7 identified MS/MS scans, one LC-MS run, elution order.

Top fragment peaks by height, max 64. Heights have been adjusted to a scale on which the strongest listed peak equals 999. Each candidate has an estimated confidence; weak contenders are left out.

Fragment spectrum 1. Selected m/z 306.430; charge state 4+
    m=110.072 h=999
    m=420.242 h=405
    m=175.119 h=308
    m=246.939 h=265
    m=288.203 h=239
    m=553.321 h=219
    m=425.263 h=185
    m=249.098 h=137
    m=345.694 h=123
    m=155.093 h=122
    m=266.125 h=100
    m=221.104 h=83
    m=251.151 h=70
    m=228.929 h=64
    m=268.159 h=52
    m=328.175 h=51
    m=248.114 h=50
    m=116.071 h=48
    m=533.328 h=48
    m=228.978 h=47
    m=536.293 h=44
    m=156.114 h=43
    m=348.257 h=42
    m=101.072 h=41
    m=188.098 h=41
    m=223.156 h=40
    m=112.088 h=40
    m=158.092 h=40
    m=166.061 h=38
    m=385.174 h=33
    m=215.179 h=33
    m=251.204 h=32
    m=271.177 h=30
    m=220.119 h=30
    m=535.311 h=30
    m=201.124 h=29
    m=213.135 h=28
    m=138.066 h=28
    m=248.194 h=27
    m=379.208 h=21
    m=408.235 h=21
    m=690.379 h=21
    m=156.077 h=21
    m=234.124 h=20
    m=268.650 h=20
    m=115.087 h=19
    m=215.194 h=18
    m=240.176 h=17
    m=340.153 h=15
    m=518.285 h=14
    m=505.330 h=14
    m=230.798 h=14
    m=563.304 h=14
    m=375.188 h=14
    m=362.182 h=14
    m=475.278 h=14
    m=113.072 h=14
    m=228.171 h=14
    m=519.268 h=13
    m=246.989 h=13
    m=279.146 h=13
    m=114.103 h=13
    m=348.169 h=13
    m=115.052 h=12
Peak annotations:
* 110.072 = H immonium
* 420.242 = b1
* 175.119 = y1
* 288.203 = y2
* 553.321 = y4
* 425.263 = y3
* 345.694 = y5++
* 266.125 = int. HQ
* 251.151 = int. LH
* 533.328 = b2
* 536.293 = y4-NH3
* 101.072 = Q immonium
* 223.156 = int. LH-CO
* 112.088 = R-NH3 immonium
* 158.092 = y1-NH3
* 271.177 = y2-NH3
* 535.311 = y4-H2O
* 213.135 = y3++
* 379.208 = int. LHQ
* 408.235 = y3-NH3
* 690.379 = y5
* 268.650 = y4-NH3++
* 505.330 = a2
* 230.798 = y5+++
Call: (tmtpro)-DLHQHLR
Est. probability: 99%
Mods: a TMTpro tag on the N-terminus
Chemical formula: C47[13C]7H88N16[15N]2O14
Explained intensity: 66%
Cleavages seen: 6 of 6
Neutral mass: 1221.691 Da
Stretches of unproven order: none

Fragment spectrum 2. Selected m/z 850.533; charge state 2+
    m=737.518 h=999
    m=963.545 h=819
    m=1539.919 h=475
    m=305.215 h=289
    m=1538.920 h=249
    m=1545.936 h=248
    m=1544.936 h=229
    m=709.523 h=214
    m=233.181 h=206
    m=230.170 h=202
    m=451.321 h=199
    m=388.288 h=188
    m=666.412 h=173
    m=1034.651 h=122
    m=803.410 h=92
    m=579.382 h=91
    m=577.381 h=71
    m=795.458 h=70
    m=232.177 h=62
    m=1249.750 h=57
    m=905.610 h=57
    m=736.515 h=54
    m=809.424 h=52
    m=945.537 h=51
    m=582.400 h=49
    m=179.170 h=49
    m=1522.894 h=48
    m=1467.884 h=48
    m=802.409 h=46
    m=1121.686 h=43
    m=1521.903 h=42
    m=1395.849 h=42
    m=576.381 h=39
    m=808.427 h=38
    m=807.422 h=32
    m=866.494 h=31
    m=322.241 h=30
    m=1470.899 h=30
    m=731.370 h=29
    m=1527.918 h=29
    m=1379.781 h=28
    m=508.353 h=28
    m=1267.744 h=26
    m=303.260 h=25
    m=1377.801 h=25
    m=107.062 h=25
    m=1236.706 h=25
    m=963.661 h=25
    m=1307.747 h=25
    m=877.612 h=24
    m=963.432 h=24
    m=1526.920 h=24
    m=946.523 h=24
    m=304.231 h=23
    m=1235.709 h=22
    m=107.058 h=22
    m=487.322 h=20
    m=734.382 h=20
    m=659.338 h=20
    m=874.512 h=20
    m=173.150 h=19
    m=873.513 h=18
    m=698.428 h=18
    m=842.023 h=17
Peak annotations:
* 737.518 = b1
* 963.545 = y6
* 305.215 = intact tag
* 709.523 = a1
* 451.321 = y1
* 666.412 = y3
* 1034.651 = b4
* 579.382 = y2
* 795.458 = y4
* 1249.750 = b6
* 905.610 = b3
* 945.537 = y6-H2O
* 1121.686 = b5
* 866.494 = y5
* 877.612 = a3
* 946.523 = y6-NH3
* 842.023 = p-NH3++
Call: (tmtpro)-K(tmtpro)PAESQK(tmtpro)
Est. probability: 99%
Mods: a TMTpro tag on the N-terminus, a TMTpro tag on K1 and a TMTpro tag on K7
Chemical formula: C57[13C]21H133N13[15N]6O21
Explained intensity: 51%
Cleavages seen: 6 of 6
Neutral mass: 1699.051 Da
Stretches of unproven order: none

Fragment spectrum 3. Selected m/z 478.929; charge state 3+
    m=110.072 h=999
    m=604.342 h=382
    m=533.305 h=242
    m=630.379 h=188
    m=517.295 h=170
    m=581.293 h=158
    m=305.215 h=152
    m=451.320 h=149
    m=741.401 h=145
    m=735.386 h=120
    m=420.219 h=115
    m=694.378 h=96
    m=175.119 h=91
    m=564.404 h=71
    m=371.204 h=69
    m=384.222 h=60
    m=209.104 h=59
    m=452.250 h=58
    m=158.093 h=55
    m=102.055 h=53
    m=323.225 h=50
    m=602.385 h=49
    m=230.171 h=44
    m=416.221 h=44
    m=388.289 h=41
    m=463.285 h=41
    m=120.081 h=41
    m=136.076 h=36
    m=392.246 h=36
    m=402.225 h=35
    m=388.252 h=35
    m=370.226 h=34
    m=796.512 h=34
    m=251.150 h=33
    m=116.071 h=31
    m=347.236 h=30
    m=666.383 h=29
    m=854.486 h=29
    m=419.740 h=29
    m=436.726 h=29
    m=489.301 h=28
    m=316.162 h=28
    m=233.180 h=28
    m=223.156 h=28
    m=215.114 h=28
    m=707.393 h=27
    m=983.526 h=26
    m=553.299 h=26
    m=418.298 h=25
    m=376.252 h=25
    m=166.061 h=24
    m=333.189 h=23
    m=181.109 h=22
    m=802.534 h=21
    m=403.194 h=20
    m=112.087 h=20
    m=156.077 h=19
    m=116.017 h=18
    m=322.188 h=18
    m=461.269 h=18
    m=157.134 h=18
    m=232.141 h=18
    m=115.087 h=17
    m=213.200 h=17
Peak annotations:
* 110.072 = H immonium
* 604.342 = y6
* 533.305 = y5
* 630.379 = b3-CH4SO
* 517.295 = b2-CH4SO
* 581.293 = b2
* 305.215 = intact tag
* 741.401 = y7
* 420.219 = y4
* 694.378 = b3
* 175.119 = y1
* 371.204 = y7++
* 209.104 = int. HA
* 452.250 = b1
* 158.093 = y1-NH3
* 102.055 = E immonium
* 416.221 = b4++
* 251.150 = int. LH
* 666.383 = a3
* 854.486 = y8
* 316.162 = y3-NH3
* 223.156 = int. LH-CO
* 215.114 = y2-NH3
* 983.526 = y9
* 553.299 = a2
* 333.189 = y3
* 181.109 = int. HA-CO
* 403.194 = y4-NH3
* 112.087 = R-NH3 immonium
* 322.188 = int. LHA
* 232.141 = y2
Call: (tmtpro)-M(ox)ELHALSTGR
Est. probability: 99%
Mods: a TMTpro tag on the N-terminus and oxidation on M1
Chemical formula: C54[13C]7H104N16[15N]2O19S
Explained intensity: 73%
Cleavages seen: 9 of 9
Neutral mass: 1433.765 Da
Stretches of unproven order: none

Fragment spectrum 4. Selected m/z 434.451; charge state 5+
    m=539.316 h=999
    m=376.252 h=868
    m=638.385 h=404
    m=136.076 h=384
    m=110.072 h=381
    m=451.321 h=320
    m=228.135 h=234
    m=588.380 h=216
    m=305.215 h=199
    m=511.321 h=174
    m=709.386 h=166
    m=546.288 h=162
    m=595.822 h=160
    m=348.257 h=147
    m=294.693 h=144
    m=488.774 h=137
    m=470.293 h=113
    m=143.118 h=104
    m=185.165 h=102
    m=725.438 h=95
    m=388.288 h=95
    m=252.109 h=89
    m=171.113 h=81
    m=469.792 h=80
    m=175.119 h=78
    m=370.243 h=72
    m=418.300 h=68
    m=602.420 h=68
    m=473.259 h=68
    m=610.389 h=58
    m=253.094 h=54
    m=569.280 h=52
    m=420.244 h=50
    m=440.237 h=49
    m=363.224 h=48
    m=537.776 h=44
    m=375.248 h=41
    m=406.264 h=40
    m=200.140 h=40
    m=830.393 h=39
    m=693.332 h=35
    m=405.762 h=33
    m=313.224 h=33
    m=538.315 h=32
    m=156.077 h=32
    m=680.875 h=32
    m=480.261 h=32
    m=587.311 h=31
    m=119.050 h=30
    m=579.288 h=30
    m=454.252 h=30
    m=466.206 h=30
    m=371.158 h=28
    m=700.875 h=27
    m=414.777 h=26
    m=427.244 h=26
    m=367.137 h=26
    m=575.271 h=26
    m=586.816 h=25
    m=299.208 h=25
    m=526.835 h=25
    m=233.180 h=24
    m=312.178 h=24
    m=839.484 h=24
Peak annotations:
* 539.316 = b2
* 376.252 = b1
* 638.385 = b3
* 136.076 = Y immonium
* 110.072 = H immonium
* 451.321 = y1
* 228.135 = int. IGG
* 588.380 = y2
* 305.215 = intact tag
* 511.321 = a2
* 709.386 = y10++
* 546.288 = y6++
* 595.822 = y7++
* 348.257 = a1
* 294.693 = y2++
* 488.774 = y5++
* 143.118 = int. IG-CO
* 725.438 = y3
* 252.109 = int. HN
* 171.113 = int. IG
* 473.259 = y10+++
* 610.389 = a3
* 253.094 = int. DH
* 420.244 = y4++
* 363.224 = y3++
* 537.776 = y6-NH3++
* 680.875 = y9++
* 480.261 = y5-NH3++
* 587.311 = y7-NH3++
* 454.252 = y9+++
* 466.206 = int. VDHN
* 700.875 = y10-NH3++
* 367.137 = int. DHN
* 586.816 = y7-H2O++
* 839.484 = y4
Call: (tmtpro)-AYVIGGLVDHNHHK(tmtpro)
Est. probability: 99%
Mods: a TMTpro tag on the N-terminus and a TMTpro tag on K14
Chemical formula: C86[13C]14H156N24[15N]4O25
Explained intensity: 82%
Cleavages seen: 12 of 13
Neutral mass: 2167.219 Da
Stretches of unproven order: G6-L7

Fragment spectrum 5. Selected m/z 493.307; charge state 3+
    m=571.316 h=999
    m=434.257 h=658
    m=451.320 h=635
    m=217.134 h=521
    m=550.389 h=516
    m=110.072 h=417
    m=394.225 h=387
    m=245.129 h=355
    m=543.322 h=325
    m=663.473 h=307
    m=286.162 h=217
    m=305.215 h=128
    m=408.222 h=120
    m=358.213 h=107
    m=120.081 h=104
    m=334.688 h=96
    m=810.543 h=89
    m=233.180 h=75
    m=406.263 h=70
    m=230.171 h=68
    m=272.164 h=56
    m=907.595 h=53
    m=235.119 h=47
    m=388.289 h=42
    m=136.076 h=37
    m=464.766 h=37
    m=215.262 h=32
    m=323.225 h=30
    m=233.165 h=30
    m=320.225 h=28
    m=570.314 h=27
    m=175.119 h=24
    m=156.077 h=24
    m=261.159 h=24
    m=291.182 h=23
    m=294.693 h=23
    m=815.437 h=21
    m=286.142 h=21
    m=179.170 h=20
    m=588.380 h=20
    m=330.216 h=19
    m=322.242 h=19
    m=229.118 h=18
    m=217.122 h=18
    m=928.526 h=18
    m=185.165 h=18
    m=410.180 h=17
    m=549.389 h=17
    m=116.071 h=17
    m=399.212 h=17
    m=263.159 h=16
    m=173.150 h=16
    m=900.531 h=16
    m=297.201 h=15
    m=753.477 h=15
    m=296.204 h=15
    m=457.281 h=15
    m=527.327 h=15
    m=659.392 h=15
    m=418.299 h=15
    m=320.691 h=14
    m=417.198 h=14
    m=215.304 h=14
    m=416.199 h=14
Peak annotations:
* 571.316 = b2
* 434.257 = b1
* 451.320 = y1
* 217.134 = int. PF-CO
* 550.389 = y2
* 110.072 = H immonium
* 245.129 = int. PF
* 543.322 = a2
* 663.473 = y3
* 286.162 = b2++
* 305.215 = intact tag
* 408.222 = b4++
* 358.213 = int. PFL
* 120.081 = F immonium
* 334.688 = b3++
* 810.543 = y4
* 406.263 = a1
* 907.595 = y5
* 235.119 = int. HP
* 464.766 = b5++
* 233.165 = int. FL-CO
* 261.159 = int. FL
* 815.437 = b4
* 928.526 = b5
* 900.531 = a5
* 457.281 = int. PFLV
Call: (tmtpro)-EHPFLVK(tmtpro)
Est. probability: 99%
Mods: a TMTpro tag on the N-terminus and a TMTpro tag on K7
Chemical formula: C58[13C]14H114N12[15N]4O16
Explained intensity: 82%
Cleavages seen: 6 of 6
Neutral mass: 1476.899 Da
Stretches of unproven order: none

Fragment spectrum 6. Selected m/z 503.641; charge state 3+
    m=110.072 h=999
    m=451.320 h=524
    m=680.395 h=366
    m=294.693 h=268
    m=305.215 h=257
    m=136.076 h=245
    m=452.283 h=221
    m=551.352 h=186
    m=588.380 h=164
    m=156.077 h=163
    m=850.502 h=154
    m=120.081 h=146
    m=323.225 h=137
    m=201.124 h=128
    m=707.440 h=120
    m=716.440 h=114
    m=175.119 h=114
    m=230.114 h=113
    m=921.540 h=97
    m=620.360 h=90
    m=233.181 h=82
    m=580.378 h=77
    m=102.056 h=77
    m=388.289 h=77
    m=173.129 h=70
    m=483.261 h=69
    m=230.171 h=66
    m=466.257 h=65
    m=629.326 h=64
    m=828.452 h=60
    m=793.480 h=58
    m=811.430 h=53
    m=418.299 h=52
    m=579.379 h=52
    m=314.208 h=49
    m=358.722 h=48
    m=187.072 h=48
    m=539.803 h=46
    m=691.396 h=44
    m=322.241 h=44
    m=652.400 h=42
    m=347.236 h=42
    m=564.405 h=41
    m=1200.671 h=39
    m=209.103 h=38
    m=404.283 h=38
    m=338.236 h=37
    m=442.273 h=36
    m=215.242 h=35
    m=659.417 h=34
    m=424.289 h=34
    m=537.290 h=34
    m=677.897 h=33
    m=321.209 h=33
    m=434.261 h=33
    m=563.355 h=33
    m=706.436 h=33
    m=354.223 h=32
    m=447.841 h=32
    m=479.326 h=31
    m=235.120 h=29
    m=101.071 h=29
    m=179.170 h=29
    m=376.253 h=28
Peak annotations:
* 110.072 = H immonium
* 451.320 = y1
* 680.395 = b3
* 294.693 = y2++
* 305.215 = intact tag
* 452.283 = b1
* 551.352 = b2
* 588.380 = y2
* 850.502 = b5
* 120.081 = F immonium
* 716.440 = y4
* 921.540 = b6
* 102.056 = E immonium
* 793.480 = b4
* 358.722 = y4++
* 652.400 = a3
* 209.103 = int. AH
* 659.417 = y3
* 424.289 = a1
Call: (tmtpro)-FVEIGAHK(tmtpro)
Est. probability: 99%
Mods: a TMTpro tag on the N-terminus and a TMTpro tag on K8
Chemical formula: C58[13C]14H115N13[15N]4O17
Explained intensity: 58%
Cleavages seen: 7 of 7
Neutral mass: 1507.901 Da
Stretches of unproven order: none

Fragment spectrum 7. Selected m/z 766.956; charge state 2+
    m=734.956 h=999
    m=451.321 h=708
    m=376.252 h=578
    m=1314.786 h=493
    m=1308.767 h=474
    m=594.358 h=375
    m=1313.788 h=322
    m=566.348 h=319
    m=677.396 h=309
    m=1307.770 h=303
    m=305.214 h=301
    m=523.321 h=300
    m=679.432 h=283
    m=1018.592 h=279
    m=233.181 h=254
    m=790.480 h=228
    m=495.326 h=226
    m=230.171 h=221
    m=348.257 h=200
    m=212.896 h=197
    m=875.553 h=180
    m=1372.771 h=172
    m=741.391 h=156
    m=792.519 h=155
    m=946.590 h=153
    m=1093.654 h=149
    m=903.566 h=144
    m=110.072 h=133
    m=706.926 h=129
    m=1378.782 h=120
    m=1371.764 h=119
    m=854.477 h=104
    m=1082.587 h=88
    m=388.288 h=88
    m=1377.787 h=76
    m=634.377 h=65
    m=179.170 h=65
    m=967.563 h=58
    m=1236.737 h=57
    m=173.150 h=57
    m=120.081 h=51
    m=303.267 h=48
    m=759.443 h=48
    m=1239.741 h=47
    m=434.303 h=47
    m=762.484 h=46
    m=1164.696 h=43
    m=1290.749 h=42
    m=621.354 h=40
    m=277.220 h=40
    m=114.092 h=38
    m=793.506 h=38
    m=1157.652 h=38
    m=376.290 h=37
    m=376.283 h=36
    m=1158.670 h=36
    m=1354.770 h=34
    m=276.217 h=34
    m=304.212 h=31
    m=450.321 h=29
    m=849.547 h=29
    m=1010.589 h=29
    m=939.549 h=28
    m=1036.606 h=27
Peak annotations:
* 734.956 = p-CH4SO++
* 451.321 = y1
* 376.252 = b1
* 594.358 = b3
* 566.348 = y2
* 677.396 = b4-CH4SO
* 305.214 = intact tag
* 523.321 = b2
* 679.432 = y3
* 1018.592 = b7-CH4SO
* 790.480 = b5-CH4SO
* 495.326 = a2
* 348.257 = a1
* 875.553 = y5-CH4SO
* 741.391 = b4
* 792.519 = y4
* 946.590 = y6-CH4SO
* 1093.654 = y7-CH4SO
* 903.566 = b6-CH4SO
* 854.477 = b5
* 1082.587 = b7
* 967.563 = b6
* 120.081 = F immonium
* 1157.652 = y7
* 1010.589 = y6
* 939.549 = y5
Call: (tmtpro)-AFAM(ox)IIDK(tmtpro)
Est. probability: 99%
Mods: a TMTpro tag on the N-terminus, oxidation on M4 and a TMTpro tag on K8
Chemical formula: C58[13C]14H119N11[15N]4O18S
Explained intensity: 61%
Cleavages seen: 7 of 7
Neutral mass: 1531.897 Da
Stretches of unproven order: none

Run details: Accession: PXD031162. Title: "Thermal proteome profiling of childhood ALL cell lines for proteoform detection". Source organism: Homo sapiens. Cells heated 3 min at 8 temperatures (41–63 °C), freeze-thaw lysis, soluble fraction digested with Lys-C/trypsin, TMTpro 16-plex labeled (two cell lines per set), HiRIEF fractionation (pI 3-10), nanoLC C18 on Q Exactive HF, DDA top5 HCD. Conditions of this sample: material: cells; health: childhood B cell precursor acute lymphoblastic leukemia; extract: soluble protein after heat treatment; fraction: 55. Enzymatic digestion was performed using trypsin. Fragmentation was carried out by HCD, with Q Exactive HF as the instrument.